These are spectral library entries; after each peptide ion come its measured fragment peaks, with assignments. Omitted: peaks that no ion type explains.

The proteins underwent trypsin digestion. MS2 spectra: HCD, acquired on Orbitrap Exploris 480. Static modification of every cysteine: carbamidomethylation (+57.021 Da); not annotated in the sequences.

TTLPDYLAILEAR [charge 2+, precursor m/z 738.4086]
136.08	6	immonium Y
175.10	6	a2
185.09	31	b2-H2O
203.10	20	b2
213.09	12	internal-PD
246.16	8	y2
298.18	24	b3-H2O
375.20	4	y3
376.15	11	internal-PDY
488.28	11	y4
560.27	6	internal-PDYLA
580.82	18	y10^2
601.37	12	y5
637.36	6	y11^2
672.40	28	y6
785.49	17	y7
948.55	17	y8
1063.58	13	y9
1160.63	100	y10
1273.71	7	y11
Confidence in the match: 99%

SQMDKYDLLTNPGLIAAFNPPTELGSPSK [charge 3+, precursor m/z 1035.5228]
120.08	5	immonium F
155.08	5	internal-PG
212.10	4	internal-NP
216.10	10	b2
262.12	4	internal-FN
268.16	10	internal-PGL
331.20	14	y3
381.25	6	internal-PGLI
452.29	8	internal-PGLIA
475.25	7	y5
506.77	12	y10^2
523.32	6	internal-PGLIAA
588.33	6	y6
723.84	4	b13-NH3^2
732.35	10	b13^2
788.89	9	b14^2
845.43	5	b15^2
915.48	10	y9
981.44	10	b8
1012.53	100	y10
1094.52	13	b9
1126.57	34	y11
1195.56	10	b10
1273.64	25	y12
1292.59	6	b11-NH3
1309.61	21	b11
1344.68	19	y13
1415.72	19	y14
1463.68	4	b13
1528.79	7	y15
1576.76	5	b14
Confidence in the match: 99%